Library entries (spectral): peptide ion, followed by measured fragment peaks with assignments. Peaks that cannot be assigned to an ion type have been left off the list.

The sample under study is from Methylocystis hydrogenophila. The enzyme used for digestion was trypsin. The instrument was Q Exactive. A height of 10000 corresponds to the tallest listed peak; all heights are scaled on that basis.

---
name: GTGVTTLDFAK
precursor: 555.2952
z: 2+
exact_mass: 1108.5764
data:
  84.081: 1786  # immonium K-NH3
  86.097: 2402  # immonium L/I
  120.081: 1837  # immonium F
  129.102: 6899  # y(1)-H2O+
  130.086: 892  # y(1)-NH3+
  131.082: 2666  # a(2)+
  141.066: 1238  # b(2)-H2O+
  147.113: 1869  # y(1)+
  157.097: 717  # GV internal
  159.077: 4282  # b(2)+
  185.093: 339  # TT-H2O internal
  198.087: 4355  # b(3)-H2O+
  201.123: 323  # y(2)-NH3+
  203.102: 704  # TT internal
  216.098: 1141  # b(3)+
  218.150: 1298  # y(2)+
  258.145: 600  # TGV internal
  287.172: 2920  # a(4)+
  315.170: 474  # b(4)+
  330.165: 457  # TLD internal
  365.218: 1898  # y(3)+
  389.213: 341  # y(7)-H2O++
  431.215: 550  # TTLD internal
  467.258: 450  # y(9)-H2O++
  480.245: 1531  # y(4)+
  546.287: 604  # parent-H2O++
  593.330: 1835  # y(5)+
  694.376: 3191  # y(6)+
  777.411: 359  # y(7)-H2O+
  795.424: 10000  # y(7)+
  894.493: 773  # y(8)+
  951.513: 2957  # y(9)+
Confidence: 99%

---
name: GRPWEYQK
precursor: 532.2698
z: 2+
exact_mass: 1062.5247
data:
  84.045: 2783  # immonium E-H2O
  84.081: 4932  # immonium K-NH3
  101.071: 2356  # immonium Q
  129.102: 10000  # y(1)-H2O+
  130.086: 3653  # y(1)-NH3+
  136.076: 5750  # immonium Y
  147.113: 6167  # y(1)+
  197.103: 3226  # b(2)-NH3+
  214.130: 2948  # b(2)+
  257.160: 1230  # y(2)-H2O+
  258.145: 2846  # y(2)-NH3+
  275.171: 983  # y(2)+
  313.655: 725  # b(5)++
  395.189: 1219  # b(6)++
  438.236: 1078  # y(3)+
  459.216: 760  # b(7)++
  497.258: 1114  # b(4)+
  523.758: 2598  # parent-NH3++
  598.308: 911  # a(5)+
  626.303: 6157  # b(5)+
  789.367: 4769  # b(6)+
  850.407: 1750  # y(6)+
  889.428: 1745  # a(7)+
  917.421: 2997  # b(7)+
Confidence: 98%

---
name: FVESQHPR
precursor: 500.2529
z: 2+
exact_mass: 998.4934
data:
  70.066: 223  # immonium P
  72.081: 1757  # immonium V
  101.071: 164  # immonium Q
  102.055: 157  # immonium E
  110.071: 510  # immonium H
  120.081: 7793  # immonium F
  175.119: 483  # y(1)+
  201.123: 234  # VE-CO internal
  219.149: 9922  # a(2)+
  229.118: 394  # VE internal
  247.144: 3066  # b(2)+
  272.171: 2537  # y(2)+
  312.663: 315  # y(5)++
  353.157: 138  # SQH internal
  368.180: 1091  # y(6)-H2O++
  376.186: 378  # b(3)+
  377.185: 810  # y(6)++
  409.231: 1086  # y(3)+
  426.720: 1108  # y(7)++
  482.200: 211  # ESQH internal
  537.289: 594  # y(4)+
  607.296: 186  # y(5)-NH3+
  624.321: 3235  # y(5)+
  700.340: 223  # a(6)+
  728.337: 180  # b(6)+
  735.354: 941  # y(6)-H2O+
  736.341: 461  # y(6)-NH3+
  753.363: 10000  # y(6)+
  852.433: 1055  # y(7)+
Confidence: 99%

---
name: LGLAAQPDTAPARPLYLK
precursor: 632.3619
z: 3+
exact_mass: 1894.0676
data:
  136.076: 955  # immonium Y
  143.082: 649  # AA internal
  143.118: 891  # a(2)+
  147.113: 1617  # y(1)+
  157.134: 803  # LA-CO internal
  171.113: 1837  # b(2)+
  185.092: 591  # PD-CO internal
  185.129: 1105  # LA internal
  200.103: 1029  # AQ internal
  213.087: 945  # PD internal
  242.150: 2515  # GLA internal
  260.197: 1003  # y(2)+
  271.140: 887  # AAQ internal
  284.197: 2408  # b(3)+
  313.186: 1603  # GLAA internal
  314.133: 748  # PDT internal
  327.239: 674  # a(4)+
  341.147: 555  # QPD internal
  355.234: 820  # b(4)+
  385.173: 533  # PDTA internal
  565.340: 1155  # y(10)++
  662.369: 768  # y(12)-H2O++
  671.380: 10000  # y(12)++
  726.406: 1875  # y(13)-H2O++
  726.899: 3916  # y(13)-NH3++
  735.414: 522  # y(13)++
  770.929: 1157  # y(14)++
  806.447: 1401  # y(15)++
  806.947: 1536  # y(15)++ isotope
  957.588: 3677  # y(8)+
  1028.631: 800  # y(9)+
  1129.677: 1187  # y(10)+
  1244.695: 629  # y(11)+
  1341.752: 3472  # y(12)+
Confidence: 99%

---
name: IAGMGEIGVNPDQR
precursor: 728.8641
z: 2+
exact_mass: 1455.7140
data:
  104.053: 3008  # immonium M
  157.133: 1448  # a(2)+
  175.119: 3345  # y(1)+
  185.129: 1788  # b(2)+
  242.150: 5430  # b(3)+
  303.178: 4836  # y(2)+
  515.257: 2715  # y(4)+
  629.300: 3757  # y(5)+
  785.390: 10000  # y(7)+
  898.475: 5361  # y(8)+
  1027.514: 3308  # y(9)+
  1084.539: 6323  # y(10)+
  1272.600: 1654  # y(12)+
Confidence: 99%